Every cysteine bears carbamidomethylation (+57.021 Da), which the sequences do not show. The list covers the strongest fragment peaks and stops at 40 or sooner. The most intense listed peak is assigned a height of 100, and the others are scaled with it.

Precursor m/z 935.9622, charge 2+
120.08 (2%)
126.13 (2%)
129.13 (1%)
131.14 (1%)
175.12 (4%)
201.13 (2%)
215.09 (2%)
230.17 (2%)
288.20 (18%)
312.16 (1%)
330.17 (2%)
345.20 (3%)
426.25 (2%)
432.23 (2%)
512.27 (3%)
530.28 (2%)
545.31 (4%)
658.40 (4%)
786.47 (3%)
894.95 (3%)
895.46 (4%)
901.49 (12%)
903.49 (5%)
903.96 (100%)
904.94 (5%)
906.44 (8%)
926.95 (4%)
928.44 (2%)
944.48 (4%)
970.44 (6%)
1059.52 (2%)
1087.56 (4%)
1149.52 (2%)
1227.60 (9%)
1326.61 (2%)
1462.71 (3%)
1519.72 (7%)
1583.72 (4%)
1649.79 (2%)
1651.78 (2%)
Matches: unknown
Neutral mass: 1869.910 Da

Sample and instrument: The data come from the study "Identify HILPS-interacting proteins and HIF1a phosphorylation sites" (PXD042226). Sample origin: Homo sapiens. Recorded for this sample: material: RNA pull-down eluate; treatment: bait: biotinylated sense HILPS RNA. Proteolysis: trypsin. Instrument: Q Exactive; fragmentation: HCD.